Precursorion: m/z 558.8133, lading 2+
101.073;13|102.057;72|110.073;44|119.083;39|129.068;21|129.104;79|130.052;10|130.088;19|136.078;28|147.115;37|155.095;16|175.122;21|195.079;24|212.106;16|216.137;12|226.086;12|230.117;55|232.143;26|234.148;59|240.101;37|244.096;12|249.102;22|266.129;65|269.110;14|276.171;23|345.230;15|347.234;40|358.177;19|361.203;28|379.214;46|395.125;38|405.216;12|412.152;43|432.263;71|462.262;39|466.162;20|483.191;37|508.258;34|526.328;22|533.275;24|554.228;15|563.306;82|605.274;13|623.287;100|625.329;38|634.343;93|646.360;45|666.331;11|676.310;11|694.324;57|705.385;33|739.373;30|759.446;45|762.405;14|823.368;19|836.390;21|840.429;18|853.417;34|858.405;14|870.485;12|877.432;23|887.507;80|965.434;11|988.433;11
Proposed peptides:
* TQQLLQETR: 99%
Formula: C46H81N15O17 | Error: +16.6 ppm | Measured neutral mass: 1115.612 Da | Residues the ladder does not order: T1-Q2
Labelled peaks:
887.507: y7
102.057: E immonium
230.117: b2
759.446: y6
646.360: y5
533.275: y4
276.171: y2
175.122: y1
358.177: b3
212.106: b2-H2O
101.073: Q immonium
405.216: y3
870.485: y7-NH3
Likely also present: HQLEDAENNYDLSK (3+), giving y1 147.115, y2 234.148, b2 266.129, y3 347.234, b3 379.214, y4 462.262, b4 508.258, b5 623.287, y5 625.329, b6 694.324, y6 739.373, b7 823.368, y7 853.417

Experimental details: Peptides were generated by digestion with trypsin. How were the spectra acquired? On Q Exactive HF-X, using HCD.